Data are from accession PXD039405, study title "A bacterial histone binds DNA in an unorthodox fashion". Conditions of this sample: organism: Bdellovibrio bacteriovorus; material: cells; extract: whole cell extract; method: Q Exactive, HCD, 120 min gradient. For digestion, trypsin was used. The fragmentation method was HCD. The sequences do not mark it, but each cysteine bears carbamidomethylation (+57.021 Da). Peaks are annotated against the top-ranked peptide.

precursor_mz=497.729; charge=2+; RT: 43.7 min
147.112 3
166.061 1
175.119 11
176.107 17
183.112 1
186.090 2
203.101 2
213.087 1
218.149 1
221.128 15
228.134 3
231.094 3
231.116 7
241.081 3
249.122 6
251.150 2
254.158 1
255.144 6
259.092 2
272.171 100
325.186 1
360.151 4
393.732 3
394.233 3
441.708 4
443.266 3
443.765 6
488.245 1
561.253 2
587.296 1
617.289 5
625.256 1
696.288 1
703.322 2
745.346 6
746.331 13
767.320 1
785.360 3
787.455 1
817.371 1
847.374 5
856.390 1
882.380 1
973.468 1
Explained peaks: 175.119 is y1 +R | 272.171 is y2 +P | 488.245 is y4 +TD | 617.289 is y5 +E | 746.331 is y6 +E | 847.374 is y7 +T | 249.122 is b2 +FT | 254.158 is y2-H2O | 255.144 is y2-NH3 | 231.116 is b2-H2O | 360.151 is b3-H2O | 221.128 is a2 | 213.087 is internal DP | 241.081 is internal EE-H2O | 259.092 is internal EE
Candidate: FTEETDPR
Reliability: near certain
Molecular formula: C42H63N11O17
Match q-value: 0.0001